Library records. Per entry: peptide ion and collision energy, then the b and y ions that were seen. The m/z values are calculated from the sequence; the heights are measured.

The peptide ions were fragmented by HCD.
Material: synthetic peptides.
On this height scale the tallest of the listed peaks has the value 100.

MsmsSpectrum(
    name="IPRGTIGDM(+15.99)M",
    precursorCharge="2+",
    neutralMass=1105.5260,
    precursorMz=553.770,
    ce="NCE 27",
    mz=np.array([150.058, 211.144, 297.094, 367.245, 405.727, 412.121, 469.142, 479.245, 497.228, 525.314, 582.226, 638.398, 695.420, 810.447, 896.396, 957.482, 993.449]),
    height=np.array([23, 5, 46, 7, 46, 5, 12, 52, 51, 17, 7, 53, 21, 100, 13, 35, 31]),
    annotation=["y1", "b2", "y2", "b3", "b8++", "y3", "y4", "b9++", "y9++", "b5", "y5", "b6", "b7", "b8", "y8", "b9", "y9"]
)

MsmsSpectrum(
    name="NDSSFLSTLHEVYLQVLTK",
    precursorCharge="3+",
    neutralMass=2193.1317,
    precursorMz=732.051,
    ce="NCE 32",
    mz=np.array([147.113, 230.077, 248.160, 317.109, 361.245, 404.141, 460.313, 588.372, 615.348, 671.890, 701.456, 722.414, 765.930, 822.472, 864.519, 896.006, 939.522, 963.587, 983.038, 1040.552, 1092.630, 1229.689, 1342.773, 1443.821, 1530.853]),
    height=np.array([15, 100, 43, 16, 28, 3, 21, 15, 41, 9, 14, 12, 68, 58, 31, 43, 40, 28, 52, 15, 38, 39, 8, 2, 9]),
    annotation=["y1", "b2", "y2", "b3", "y3", "b4", "y4", "y5", "y10++", "y11++", "y6", "y12++", "y13++", "y14++", "y7", "y15++", "y16++", "y8", "y17++", "y18++", "y9", "y10", "y11", "y12", "y13"]
)

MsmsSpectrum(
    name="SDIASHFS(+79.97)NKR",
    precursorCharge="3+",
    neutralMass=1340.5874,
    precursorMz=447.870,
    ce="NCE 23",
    mz=np.array([175.119, 203.066, 316.150, 387.187, 434.695, 478.211, 513.729, 570.271, 584.255, 627.785, 731.324]),
    height=np.array([5, 39, 11, 3, 9, 29, 90, 100, 3, 23, 2]),
    annotation=["y1", "b2", "b3", "b4", "y6++", "y7++", "y8++", "y9++", "y4", "y10++", "y5"]
)

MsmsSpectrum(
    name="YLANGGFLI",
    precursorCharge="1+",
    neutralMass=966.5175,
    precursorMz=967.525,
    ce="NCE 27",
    mz=np.array([245.186, 277.155, 348.192, 392.254, 462.235, 519.256, 576.278, 620.340, 691.377, 723.346, 836.430]),
    height=np.array([20, 92, 22, 18, 58, 30, 30, 38, 55, 100, 60]),
    annotation=["y2", "b2", "b3", "y3", "b4", "b5", "b6", "y6", "y7", "b7", "b8"]
)

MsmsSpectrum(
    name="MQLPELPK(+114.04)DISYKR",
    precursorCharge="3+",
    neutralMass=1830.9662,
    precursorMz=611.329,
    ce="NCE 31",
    mz=np.array([175.119, 260.106, 373.190, 466.277, 512.283, 553.309, 560.809, 599.286, 617.351, 666.393, 681.872, 730.399, 781.420, 786.941, 1023.558, 1120.611, 1233.695, 1362.738, 1459.790]),
    height=np.array([7, 70, 13, 2, 2, 7, 49, 1, 24, 6, 4, 100, 6, 30, 2, 26, 5, 2, 1]),
    annotation=["y1", "b2", "b3", "y3", "y7++", "y4", "y8++", "b5", "y9++", "y5", "y10++", "y11++", "y6", "y12++", "y7", "y8", "y9", "y10", "y11"]
)

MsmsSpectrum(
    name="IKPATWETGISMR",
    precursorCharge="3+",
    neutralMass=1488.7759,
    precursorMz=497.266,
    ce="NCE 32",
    mz=np.array([175.119, 242.186, 306.159, 332.676, 393.191, 506.276, 563.297, 624.806, 664.345, 688.853, 697.403, 793.387, 826.446, 979.467, 1080.514]),
    height=np.array([34, 17, 4, 8, 76, 30, 88, 5, 100, 4, 4, 29, 4, 10, 8]),
    annotation=["y1", "b2", "y2", "y6++", "y3", "y4", "y5", "y11++", "y6", "y12++", "b6", "y7", "b7", "y8", "y9"]
)

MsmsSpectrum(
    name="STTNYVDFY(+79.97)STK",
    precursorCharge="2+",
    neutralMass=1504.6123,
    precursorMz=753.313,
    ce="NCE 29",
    mz=np.array([147.113, 189.087, 248.160, 335.193, 404.178, 567.241, 578.222, 659.274, 725.291, 840.318, 939.386, 1102.449, 1216.492, 1317.540]),
    height=np.array([6, 12, 2, 8, 5, 17, 19, 3, 31, 92, 100, 47, 27, 14]),
    annotation=["y1", "b2", "y2", "y3", "b4", "b5", "y4", "y10++", "y5", "y6", "y7", "y8", "y9", "y10"]
)

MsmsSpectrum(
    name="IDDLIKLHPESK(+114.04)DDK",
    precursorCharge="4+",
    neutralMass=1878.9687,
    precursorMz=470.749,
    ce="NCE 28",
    mz=np.array([147.113, 229.118, 262.140, 344.145, 457.229, 466.720, 474.779, 512.951, 535.249, 551.293, 589.635, 591.791, 655.839, 698.408, 706.337, 712.381, 768.923, 932.432]),
    height=np.array([3, 4, 12, 9, 3, 30, 2, 6, 2, 10, 100, 2, 11, 2, 5, 11, 4, 6]),
    annotation=["y1", "b2", "y2", "b3", "b4", "y7++", "b8++", "y12+++", "y8++", "y13+++", "y14+++", "y9++", "y10++", "b6", "y5", "y11++", "y12++", "y7"]
)

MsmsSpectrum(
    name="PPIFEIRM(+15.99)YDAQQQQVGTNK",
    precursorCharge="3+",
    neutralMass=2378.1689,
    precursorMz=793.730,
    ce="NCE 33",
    mz=np.array([147.113, 195.113, 261.156, 308.197, 362.203, 419.225, 455.265, 518.293, 584.308, 639.813, 646.352, 675.332, 739.361, 774.410, 803.390, 867.419, 898.441, 902.469, 931.449, 1036.497, 1093.039, 1101.565, 1141.565]),
    height=np.array([42, 10, 67, 22, 27, 100, 9, 45, 21, 30, 22, 9, 31, 22, 25, 19, 9, 19, 30, 63, 18, 55, 33]),
    annotation=["y1", "b2", "y2", "b3", "y3", "y4", "b4", "y5", "b5", "b10++", "y6", "b11++", "b12++", "y7", "b13++", "b14++", "y15++", "y8", "b15++", "y17++", "y18++", "y10", "y19++"]
)

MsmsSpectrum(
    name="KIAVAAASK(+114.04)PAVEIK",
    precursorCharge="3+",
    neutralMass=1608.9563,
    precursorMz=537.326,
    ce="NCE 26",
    mz=np.array([147.113, 242.186, 260.197, 328.703, 389.239, 412.292, 449.771, 477.790, 483.329, 488.308, 493.287, 528.806, 554.366, 559.345, 561.835, 564.325, 599.843, 611.369, 625.403, 649.377, 656.398, 675.891, 684.896, 712.435, 732.433, 741.438, 898.536, 954.573, 985.568, 1056.605, 1127.642]),
    height=np.array([4, 2, 8, 24, 4, 5, 8, 8, 6, 5, 13, 6, 12, 3, 1, 2, 5, 1, 22, 2, 100, 6, 11, 9, 2, 6, 3, 8, 5, 2, 1]),
    annotation=["y1", "b2", "y2", "y6++", "y3", "b4", "y7++", "b9++", "b5", "y4", "y8++", "y9++", "b6", "y5", "b11++", "y10++", "y11++", "b12++", "b7", "y12++", "y6", "b13++", "y13++", "b8", "b14++", "y14++", "y7", "b9", "y8", "y9", "y10"]
)